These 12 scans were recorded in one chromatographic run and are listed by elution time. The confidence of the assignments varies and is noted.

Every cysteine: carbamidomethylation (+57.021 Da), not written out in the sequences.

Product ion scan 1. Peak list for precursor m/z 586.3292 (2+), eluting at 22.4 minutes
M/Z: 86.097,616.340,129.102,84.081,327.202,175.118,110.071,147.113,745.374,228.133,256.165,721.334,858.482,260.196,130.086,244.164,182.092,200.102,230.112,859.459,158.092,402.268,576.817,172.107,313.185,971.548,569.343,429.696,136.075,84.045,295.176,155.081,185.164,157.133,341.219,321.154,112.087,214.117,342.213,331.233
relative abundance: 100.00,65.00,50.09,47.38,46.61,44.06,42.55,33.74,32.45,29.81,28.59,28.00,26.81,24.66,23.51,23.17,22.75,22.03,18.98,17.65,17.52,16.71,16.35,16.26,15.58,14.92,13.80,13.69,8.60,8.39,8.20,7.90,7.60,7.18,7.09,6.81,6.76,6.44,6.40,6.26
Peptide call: QAIIEPSREK at M+1
Chance of being right: 99%
Next best: -
Chemical formula: C50H87N15O17; Cleavages seen: 5 of 9; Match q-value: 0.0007; Precursor neutral mass: 1170.644 Da (M+1 peak); Order not fixed by the main ion series: Q1-A2, P6-E9
Fragment assignments: {"Imm-E-H2O": 84.05, "Imm-K-NH3": 84.08, "Imm-L/I": 86.10, "Imm-R-NH3": 112.09, "y1-H2O": 129.10, "y1-NH3": 130.09, "y1": 147.11, "a2": 172.11, "b2-H2O": 182.09, "b2": 200.10, "b3-H2O": 295.18, "b3": 313.19, "precursor-H2O^2": 576.82, "y5": 616.34, "y6": 745.37, "y8": 971.55}

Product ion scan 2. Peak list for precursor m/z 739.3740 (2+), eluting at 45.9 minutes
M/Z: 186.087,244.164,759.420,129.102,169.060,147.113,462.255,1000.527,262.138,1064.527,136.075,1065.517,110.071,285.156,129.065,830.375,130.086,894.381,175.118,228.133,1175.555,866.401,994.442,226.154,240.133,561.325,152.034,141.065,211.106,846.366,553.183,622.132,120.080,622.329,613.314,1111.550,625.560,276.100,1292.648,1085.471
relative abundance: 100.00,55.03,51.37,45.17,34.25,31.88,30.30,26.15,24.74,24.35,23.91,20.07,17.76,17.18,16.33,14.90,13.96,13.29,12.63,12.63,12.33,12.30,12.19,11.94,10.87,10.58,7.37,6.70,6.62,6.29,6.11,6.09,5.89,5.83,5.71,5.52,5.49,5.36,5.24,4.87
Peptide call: GQVQGTM[+15.9949]PTVSIDK at M+1
Chance of being right: 98%
Next best: -
Chemical formula: C61H105N17O23S; Cleavages seen: 8 of 13; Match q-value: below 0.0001; Precursor neutral mass: 1476.733 Da (M+1 peak); Order not fixed by the main ion series: G1-Q2, G5-M7, P8-T9, S11-I12
Fragment assignments: {"y1-H2O": 129.10, "y1-NH3": 130.09, "y1": 147.11, "b2-NH3": 169.06, "b2": 186.09, "internal QV": 228.13, "y2": 262.14, "b3": 285.16, "y4": 462.26, "y5": 561.33, "internal PTVSID": 613.31, "y7": 759.42, "y10-CH4SO": 1000.53, "y10": 1064.53, "y11-NH3": 1175.56}

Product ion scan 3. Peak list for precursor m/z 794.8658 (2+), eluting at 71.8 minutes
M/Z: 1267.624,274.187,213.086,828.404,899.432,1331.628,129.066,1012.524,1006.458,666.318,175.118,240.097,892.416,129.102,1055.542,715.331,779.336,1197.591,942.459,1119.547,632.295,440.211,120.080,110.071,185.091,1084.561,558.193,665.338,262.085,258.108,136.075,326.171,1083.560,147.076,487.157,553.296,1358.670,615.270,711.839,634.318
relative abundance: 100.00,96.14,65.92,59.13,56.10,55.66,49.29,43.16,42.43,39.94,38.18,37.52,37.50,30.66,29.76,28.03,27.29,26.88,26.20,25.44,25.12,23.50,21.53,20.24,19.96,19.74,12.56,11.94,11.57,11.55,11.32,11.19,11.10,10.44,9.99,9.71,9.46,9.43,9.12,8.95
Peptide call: ENM[+15.9949]NALAYQFQSR at M+1
Chance of being right: 99%
Next best: -
Chemical formula: C67H102N20O23S; Cleavages seen: 7 of 12; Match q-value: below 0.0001; Precursor neutral mass: 1587.717 Da (M+1 peak); Order not fixed by the main ion series: E1-M3, Q9-S12
Fragment assignments: {"Imm-F": 120.08, "Imm-Y": 136.08, "y1": 175.12, "b4-H2O": 487.16, "b5-H2O": 558.19, "y5": 665.34, "y6": 828.40, "y7": 899.43, "y8": 1012.52, "y9": 1083.56, "y9 isotope": 1084.56, "y10": 1197.59}

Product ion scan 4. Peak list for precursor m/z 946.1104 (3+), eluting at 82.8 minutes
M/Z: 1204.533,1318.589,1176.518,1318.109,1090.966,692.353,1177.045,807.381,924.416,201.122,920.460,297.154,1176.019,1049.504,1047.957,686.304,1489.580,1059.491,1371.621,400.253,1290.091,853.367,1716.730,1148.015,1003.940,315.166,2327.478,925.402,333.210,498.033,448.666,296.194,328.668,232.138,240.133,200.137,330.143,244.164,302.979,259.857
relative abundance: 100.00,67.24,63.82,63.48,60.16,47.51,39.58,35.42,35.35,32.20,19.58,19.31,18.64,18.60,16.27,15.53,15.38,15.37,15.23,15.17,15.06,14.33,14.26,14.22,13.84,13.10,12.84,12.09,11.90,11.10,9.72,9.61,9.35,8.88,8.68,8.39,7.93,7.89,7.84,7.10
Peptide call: SIGGLGGLSSPREEDESDELDSSNASVK at M+1
Chance of being right: 90%
Next best: -
Chemical formula: C114H187N33O51; Cleavages seen: 11 of 27; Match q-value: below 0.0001; Precursor neutral mass: 2835.309 Da (M+1 peak); Order not fixed by the main ion series: S1-I2, G7-L8, P11-D18, S22-A25, S26-K28
Fragment assignments: {"b2": 201.12, "b3-H2O": 240.13, "b4-H2O": 297.15, "b4": 315.17, "y3": 333.21, "y7": 692.35, "y8": 807.38, "y9": 920.46, "y18^2": 1003.94, "y10": 1049.50, "y20^2": 1090.97, "y22^2": 1176.02, "y22^2 isotope": 1176.52, "y23^2": 1204.53, "y26^2": 1318.11}

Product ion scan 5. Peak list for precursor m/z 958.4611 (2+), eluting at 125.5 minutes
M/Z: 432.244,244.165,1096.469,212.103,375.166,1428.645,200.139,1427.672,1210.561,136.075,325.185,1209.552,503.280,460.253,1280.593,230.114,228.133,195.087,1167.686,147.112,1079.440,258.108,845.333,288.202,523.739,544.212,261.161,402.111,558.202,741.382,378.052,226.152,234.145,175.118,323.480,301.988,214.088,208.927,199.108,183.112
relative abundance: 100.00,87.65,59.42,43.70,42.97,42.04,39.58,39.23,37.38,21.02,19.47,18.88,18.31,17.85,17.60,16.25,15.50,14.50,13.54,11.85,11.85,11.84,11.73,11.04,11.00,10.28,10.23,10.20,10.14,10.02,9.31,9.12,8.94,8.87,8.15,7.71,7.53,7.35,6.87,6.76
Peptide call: YPNIFAIGDCFNAPTSK at M+1
Chance of being right: 99%
Next best: -
Chemical formula: C87H127N21O26S; Cleavages seen: 9 of 16; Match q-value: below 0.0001; Precursor neutral mass: 1914.908 Da (M+1 peak); Order not fixed by the main ion series: Y1-N3, G8-N12, P14-T15
Fragment assignments: {"Imm-Y": 136.08, "y1": 147.11, "internal PT": 199.11, "internal NI-CO": 200.14, "internal PN": 212.10, "internal NI": 228.13, "y2": 234.15, "internal IF": 261.16, "internal PNI": 325.19, "b3": 375.17, "y4": 432.24, "y5": 503.28, "y10-NH3": 1079.44, "y10": 1096.47, "y11": 1209.55, "y11 isotope": 1210.56, "y12": 1280.59, "y13": 1427.67}

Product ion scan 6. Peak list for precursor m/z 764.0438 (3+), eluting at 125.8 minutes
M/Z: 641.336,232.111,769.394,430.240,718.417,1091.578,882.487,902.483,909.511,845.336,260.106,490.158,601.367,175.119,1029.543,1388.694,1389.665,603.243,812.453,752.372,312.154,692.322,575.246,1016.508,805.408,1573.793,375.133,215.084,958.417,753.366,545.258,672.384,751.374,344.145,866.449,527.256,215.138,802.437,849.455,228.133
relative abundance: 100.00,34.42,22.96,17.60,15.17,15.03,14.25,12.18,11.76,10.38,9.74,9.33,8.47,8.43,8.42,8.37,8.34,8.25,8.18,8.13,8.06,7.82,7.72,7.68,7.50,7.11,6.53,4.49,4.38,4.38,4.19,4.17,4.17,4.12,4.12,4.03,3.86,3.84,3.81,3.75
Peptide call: CVDDLIGKTEEFLQPNPASR at M+1
Chance of being right: 99%
Next best: -
Chemical formula: C98H157N27O34S; Cleavages seen: 10 of 19; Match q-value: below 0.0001; Precursor neutral mass: 2289.110 Da (M+1 peak); Order not fixed by the main ion series: C1-V2, G7-E11, F12-L13, P15-N16, P17-S19
Fragment assignments: {"y1": 175.12, "a2": 232.11, "b2": 260.11, "internal DDL": 344.15, "b3": 375.13, "y4": 430.24, "b4": 490.16, "y5-NH3": 527.26, "a5": 575.25, "b5": 603.24, "y6": 641.34, "y7-NH3": 752.37, "y7": 769.39, "y9": 1029.54, "y14": 1573.79}

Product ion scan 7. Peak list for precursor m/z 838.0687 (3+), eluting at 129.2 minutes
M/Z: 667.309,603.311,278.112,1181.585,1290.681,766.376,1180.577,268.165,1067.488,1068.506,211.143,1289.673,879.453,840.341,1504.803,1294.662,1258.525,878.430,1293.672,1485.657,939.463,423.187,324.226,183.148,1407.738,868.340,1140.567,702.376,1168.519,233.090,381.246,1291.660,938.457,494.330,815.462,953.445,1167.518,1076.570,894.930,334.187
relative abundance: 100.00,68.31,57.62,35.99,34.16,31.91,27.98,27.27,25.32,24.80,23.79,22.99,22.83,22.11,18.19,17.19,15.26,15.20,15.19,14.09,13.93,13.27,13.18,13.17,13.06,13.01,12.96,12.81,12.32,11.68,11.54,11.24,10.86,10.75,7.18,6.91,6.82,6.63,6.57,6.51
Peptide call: YNIPVHVDCCLGGFLVPFM[+15.9949]EK at M+1
Chance of being right: 90%
Next best: -
Chemical formula: C114H171N27O31S3; Cleavages seen: 9 of 20; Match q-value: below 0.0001; Precursor neutral mass: 2511.184 Da (M+1 peak); Order not fixed by the main ion series: Y1-N2, I3-D8, P17-F18, M19-K21
Fragment assignments: {"b2": 278.11, "internal PVH": 334.19, "y3": 423.19, "y5-CH4SO": 603.31, "y5": 667.31, "y6-CH4SO": 702.38, "y6": 766.38, "y7-CH4SO": 815.46, "y7": 879.45, "b8": 938.46, "b8 isotope": 939.46, "y10-CH4SO": 1076.57, "y10": 1140.57, "b10": 1258.53, "b13": 1485.66}

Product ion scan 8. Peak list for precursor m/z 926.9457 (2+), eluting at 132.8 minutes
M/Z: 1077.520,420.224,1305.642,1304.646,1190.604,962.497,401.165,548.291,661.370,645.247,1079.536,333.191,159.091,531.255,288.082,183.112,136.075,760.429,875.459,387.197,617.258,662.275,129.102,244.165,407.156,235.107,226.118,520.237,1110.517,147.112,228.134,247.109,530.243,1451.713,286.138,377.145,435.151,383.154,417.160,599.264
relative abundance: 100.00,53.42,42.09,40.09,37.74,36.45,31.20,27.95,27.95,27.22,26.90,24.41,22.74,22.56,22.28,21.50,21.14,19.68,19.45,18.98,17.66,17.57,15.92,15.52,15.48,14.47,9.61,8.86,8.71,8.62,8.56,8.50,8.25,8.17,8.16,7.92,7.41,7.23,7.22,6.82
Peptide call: IGDDFNIDSDVLQSWK at M+1
Chance of being right: 99%
Next best: -
Chemical formula: C82H122N20O29; Cleavages seen: 12 of 15; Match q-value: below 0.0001; Precursor neutral mass: 1851.877 Da (M+1 peak); Order not fixed by the main ion series: I1-D3, L12-Q13
Fragment assignments: {"y1-H2O": 129.10, "y1": 147.11, "Imm-W": 159.09, "internal NI": 228.13, "b3": 286.14, "internal GDD": 288.08, "y2": 333.19, "internal DFN": 377.15, "b4-H2O": 383.15, "b4": 401.17, "internal DSDV": 417.16, "y3": 420.22, "internal GDDF": 435.15, "y4-NH3": 531.26, "b6-NH3": 645.25, "y5": 661.37, "b6": 662.28, "y6": 760.43, "y7": 875.46, "y8": 962.50, "y9": 1077.52, "y10": 1190.60, "y11": 1304.65, "y11 isotope": 1305.64, "y12": 1451.71}

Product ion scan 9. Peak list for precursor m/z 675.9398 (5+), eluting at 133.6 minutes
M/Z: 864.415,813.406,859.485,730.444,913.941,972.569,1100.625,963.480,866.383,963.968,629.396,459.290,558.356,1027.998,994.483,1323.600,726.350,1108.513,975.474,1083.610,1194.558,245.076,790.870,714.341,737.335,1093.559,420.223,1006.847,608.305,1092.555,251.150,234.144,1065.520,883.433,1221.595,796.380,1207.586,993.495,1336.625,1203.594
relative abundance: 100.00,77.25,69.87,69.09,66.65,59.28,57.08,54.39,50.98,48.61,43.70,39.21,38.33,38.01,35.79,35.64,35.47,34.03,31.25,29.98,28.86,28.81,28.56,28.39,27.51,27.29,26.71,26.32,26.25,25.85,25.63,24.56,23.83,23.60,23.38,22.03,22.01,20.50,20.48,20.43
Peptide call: LDESGILHLDQVEVVFEKEEAKEESTWSK at M+1
Chance of being right: 99%
Next best: -
Chemical formula: C149H232N36O53; Cleavages seen: 17 of 28; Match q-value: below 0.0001; Precursor neutral mass: 3374.663 Da (M+1 peak); Order not fixed by the main ion series: L1-D10, S25-T26, S28-K29
Fragment assignments: {"y2": 234.14, "internal DE": 245.08, "internal LH": 251.15, "y3": 420.22, "y5": 608.31, "y12^2": 726.35, "y6": 737.34, "y13^2": 790.87, "y14^2": 864.42, "y7": 866.38, "y15^2": 913.94, "y16^2": 963.48, "y8": 994.48, "y17^2": 1028.00, "y9": 1065.52, "b10": 1093.56, "y10": 1194.56, "b11-H2O": 1203.59, "b11": 1221.60, "y11": 1323.60}

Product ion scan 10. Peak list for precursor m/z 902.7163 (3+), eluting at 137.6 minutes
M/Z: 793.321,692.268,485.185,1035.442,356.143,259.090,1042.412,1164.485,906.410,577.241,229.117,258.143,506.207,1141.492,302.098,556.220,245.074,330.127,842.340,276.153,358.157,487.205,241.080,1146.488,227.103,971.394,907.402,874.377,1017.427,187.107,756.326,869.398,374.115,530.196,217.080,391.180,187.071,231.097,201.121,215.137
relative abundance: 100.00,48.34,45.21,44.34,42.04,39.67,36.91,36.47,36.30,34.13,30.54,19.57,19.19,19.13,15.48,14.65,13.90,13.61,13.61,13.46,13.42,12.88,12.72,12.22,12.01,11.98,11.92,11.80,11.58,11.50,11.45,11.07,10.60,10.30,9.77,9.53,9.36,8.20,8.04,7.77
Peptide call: IDEEPEEEAVADDVEEITDADDEK at M+1
Chance of being right: 99%
Next best: -
Chemical formula: C110H169N25O54; Cleavages seen: 16 of 23; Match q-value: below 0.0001; Precursor neutral mass: 2705.127 Da (M+1 peak); Order not fixed by the main ion series: I1-D2, P5-E7, A11-V14, E23-K24
Fragment assignments: {"internal AD": 187.07, "a2": 201.12, "internal IT": 215.14, "internal TD": 217.08, "internal EP": 227.10, "b2": 229.12, "internal EE-CO": 231.10, "internal EE-H2O": 241.08, "internal DE": 245.07, "y2-H2O": 258.14, "internal EE": 259.09, "y2": 276.15, "internal ADD": 302.10, "internal EEA": 330.13, "internal EEP": 356.14, "b3": 358.16, "internal DEE": 374.12, "y3": 391.18, "internal EEPE": 485.19, "b4": 487.21, "y4": 506.21, "internal PEEEA": 556.22, "y5": 577.24, "y6": 692.27, "y7": 793.32, "b7": 842.34, "y8": 906.41, "b8": 971.39, "y9-H2O": 1017.43, "y9": 1035.44, "b9": 1042.41, "b10": 1141.49, "y10-H2O": 1146.49, "y10": 1164.49}

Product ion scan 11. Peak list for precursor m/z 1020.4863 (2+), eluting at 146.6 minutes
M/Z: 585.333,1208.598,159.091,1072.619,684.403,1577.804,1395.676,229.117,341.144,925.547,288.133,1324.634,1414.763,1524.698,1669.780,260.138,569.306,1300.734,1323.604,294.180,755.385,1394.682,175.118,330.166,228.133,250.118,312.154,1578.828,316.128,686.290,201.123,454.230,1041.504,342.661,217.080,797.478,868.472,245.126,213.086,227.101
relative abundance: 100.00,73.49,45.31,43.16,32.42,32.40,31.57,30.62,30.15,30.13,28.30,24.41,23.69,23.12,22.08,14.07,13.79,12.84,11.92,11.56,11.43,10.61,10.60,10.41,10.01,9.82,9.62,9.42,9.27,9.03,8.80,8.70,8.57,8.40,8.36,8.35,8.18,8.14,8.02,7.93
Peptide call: IDTWEADPAGDIWFQFK at M+1
Chance of being right: 99%
Next best: -
Chemical formula: C97H131N21O28; Cleavages seen: 8 of 16; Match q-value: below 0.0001; Precursor neutral mass: 2038.958 Da (M+1 peak); Order not fixed by the main ion series: I1-D2, W4-E5, A6-D7, P8-D11, F14-Q15, F16-K17
Fragment assignments: {"Imm-W": 159.09, "a2": 201.12, "b2": 229.12, "y2": 294.18, "b3-H2O": 312.15, "b3": 330.17, "internal DPAG": 341.14, "internal PAGDI": 454.23, "y4": 569.31, "y5": 755.39, "y6": 868.47, "y10": 1208.60, "y12": 1394.68, "y12 isotope": 1395.68}

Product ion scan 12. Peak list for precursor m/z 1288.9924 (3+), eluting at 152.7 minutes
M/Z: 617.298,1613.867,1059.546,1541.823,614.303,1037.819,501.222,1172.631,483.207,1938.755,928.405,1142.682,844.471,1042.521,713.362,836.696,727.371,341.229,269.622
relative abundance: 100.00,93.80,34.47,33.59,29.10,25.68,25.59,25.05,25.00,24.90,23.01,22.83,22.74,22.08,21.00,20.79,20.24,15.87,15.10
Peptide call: ELEEIINEQISEGNDPTNLIALQQITDLLNQNNK at M+1
Chance of being right: 50%
Next best: anything else 50%
Precursor neutral mass: 3863.955 Da (M+1 peak)
Fragment assignments: {"b4-H2O": 483.21, "b4": 501.22, "b5": 614.30, "y5": 617.30, "y6-NH3": 713.36, "y9-NH3": 1042.52, "y9": 1059.55, "y10": 1172.63, "y13": 1541.82}

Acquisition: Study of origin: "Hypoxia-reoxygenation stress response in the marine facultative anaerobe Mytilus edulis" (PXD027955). Biological source: Mytilus edulis. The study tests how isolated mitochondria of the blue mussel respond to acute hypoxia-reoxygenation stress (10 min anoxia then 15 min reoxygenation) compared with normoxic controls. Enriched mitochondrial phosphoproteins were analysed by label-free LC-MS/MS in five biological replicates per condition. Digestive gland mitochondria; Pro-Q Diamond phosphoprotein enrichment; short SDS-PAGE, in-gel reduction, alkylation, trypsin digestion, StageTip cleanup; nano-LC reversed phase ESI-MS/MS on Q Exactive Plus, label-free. Experimental condition: material: digestive gland mitochondria; extract: phosphoprotein enrichment; treatment: normoxic control. Digestion enzyme: trypsin.